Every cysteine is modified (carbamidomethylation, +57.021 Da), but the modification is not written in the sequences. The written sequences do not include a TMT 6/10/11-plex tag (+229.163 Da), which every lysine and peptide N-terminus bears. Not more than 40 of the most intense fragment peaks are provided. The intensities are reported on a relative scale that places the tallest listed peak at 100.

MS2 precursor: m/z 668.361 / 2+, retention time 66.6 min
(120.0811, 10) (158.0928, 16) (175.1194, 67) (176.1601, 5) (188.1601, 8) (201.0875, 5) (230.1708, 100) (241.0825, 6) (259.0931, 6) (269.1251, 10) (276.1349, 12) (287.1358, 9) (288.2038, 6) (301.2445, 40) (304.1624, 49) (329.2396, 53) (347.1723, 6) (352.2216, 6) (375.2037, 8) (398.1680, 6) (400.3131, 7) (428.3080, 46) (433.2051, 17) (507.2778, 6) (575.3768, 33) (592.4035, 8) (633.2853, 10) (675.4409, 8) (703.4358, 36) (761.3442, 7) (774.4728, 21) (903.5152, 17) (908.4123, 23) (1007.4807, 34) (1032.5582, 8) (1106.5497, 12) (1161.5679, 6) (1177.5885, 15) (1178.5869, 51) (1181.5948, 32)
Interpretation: VVFQAEEER (99%)
Elemental formula: C56[13C]4H95N14[15N]O19
Matched intensity: 79%
Backbone bonds with an ion: 8 of 8
Taxon: Mus musculus
Observed mass: 1334.707 Da
Fragment ions: [(230.1708, "whole tag"), (175.1194, "y1"), (329.2396, "b1"), (304.1624, "y2"), (428.3080, "b2"), (301.2445, "a1"), (703.4358, "b4"), (1007.4807, "y8"), (575.3768, "b3"), (908.4123, "y7"), (774.4728, "b5"), (433.2051, "y3"), (903.5152, "b6"), (158.0928, "y1-17"), (276.1349, "int(FQ)"), (120.0811, "imm(F)"), (633.2853, "y5"), (287.1358, "y2-17"), (1032.5582, "b7"), (375.2037, "int(VFQ)"), (675.4409, "a4"), (400.3131, "a2"), (761.3442, "y6"), (241.0825, "int(EE-18)"), (259.0931, "int(EE)"), (347.1723, "int(FQA)"), (201.0875, "int(AE)")]

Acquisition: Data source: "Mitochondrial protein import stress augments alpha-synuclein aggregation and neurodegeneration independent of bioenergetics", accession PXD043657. The specimen is from Mus musculus. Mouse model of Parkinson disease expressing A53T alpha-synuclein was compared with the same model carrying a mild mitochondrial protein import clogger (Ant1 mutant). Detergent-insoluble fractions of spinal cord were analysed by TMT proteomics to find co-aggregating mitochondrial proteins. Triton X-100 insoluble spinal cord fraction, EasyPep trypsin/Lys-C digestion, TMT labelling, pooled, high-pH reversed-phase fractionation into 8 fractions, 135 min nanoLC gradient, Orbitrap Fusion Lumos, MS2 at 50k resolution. Experimental condition: material: spinal cord, Triton X-100 insoluble fraction; extract: 0.5% Triton X-100 insoluble fraction. The proteins underwent trypsin digestion. Mass spectrometer used: Orbitrap Fusion Lumos.